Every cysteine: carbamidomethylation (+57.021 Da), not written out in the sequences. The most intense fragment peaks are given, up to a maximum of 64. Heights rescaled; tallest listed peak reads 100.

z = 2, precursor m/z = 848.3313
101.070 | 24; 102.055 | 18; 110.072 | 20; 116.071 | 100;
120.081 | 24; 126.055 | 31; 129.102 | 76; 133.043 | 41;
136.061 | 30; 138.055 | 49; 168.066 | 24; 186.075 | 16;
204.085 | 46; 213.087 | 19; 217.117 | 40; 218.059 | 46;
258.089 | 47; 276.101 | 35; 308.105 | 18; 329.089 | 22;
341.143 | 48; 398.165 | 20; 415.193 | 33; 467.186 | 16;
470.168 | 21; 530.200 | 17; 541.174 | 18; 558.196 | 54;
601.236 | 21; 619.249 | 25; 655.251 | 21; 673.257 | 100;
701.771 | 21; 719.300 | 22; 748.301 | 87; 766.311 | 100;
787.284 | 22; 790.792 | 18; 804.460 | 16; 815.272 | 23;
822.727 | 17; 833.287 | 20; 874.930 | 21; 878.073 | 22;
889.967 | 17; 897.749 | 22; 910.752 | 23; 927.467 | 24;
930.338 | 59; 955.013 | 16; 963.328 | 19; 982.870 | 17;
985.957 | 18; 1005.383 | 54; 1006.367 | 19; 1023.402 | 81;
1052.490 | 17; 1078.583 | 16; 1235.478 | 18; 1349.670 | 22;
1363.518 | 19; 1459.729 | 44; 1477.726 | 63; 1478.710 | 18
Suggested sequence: ESNKCFPCPDQGCP, probability 0.99
Chemical formula: C68H102N20O25S3
Precursor error: -0.4 ppm
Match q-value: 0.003
Source protein: Inactive pancreatic lipase-related protein 1 (Pnliprp1, Q5BKQ4)
Residues: 310-323
Precursor neutral mass: 1694.648 Da
Stretches of unproven order: E1-C5, P9-D10
Explained peaks:
116.071 → y1
276.101 → y2
673.257 → y6
833.287 → y7
930.338 → y8
619.249 → b5
766.311 → b6
1023.402 → b8
1235.478 → b10
1363.518 → b11
790.792 → b13++
258.089 → y2-H2O
558.196 → y5-H2O
655.251 → y6-H2O
815.272 → y7-H2O
601.236 → b5-H2O
748.301 → b6-H2O
1005.383 → b8-H2O
1006.367 → b8-NH3
701.771 → b12-H2O++
102.055 → a1
213.087 → PD internal
218.059 → GC internal
308.105 → CF internal
341.143 → PDQ internal
398.165 → PDQG internal
470.168 → PCPD internal
101.070 → imm. Q
120.081 → imm. F
133.043 → imm. C(cam)

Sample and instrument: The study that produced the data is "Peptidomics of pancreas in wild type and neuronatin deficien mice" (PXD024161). Organism: Mus musculus. Sample details: material: pancreas; extract: peptides, guanidine HCl extraction and solid phase extraction, reduced and alkylated. The experiment did not involve protease digestion of the sample. Source instrument: Q Exactive.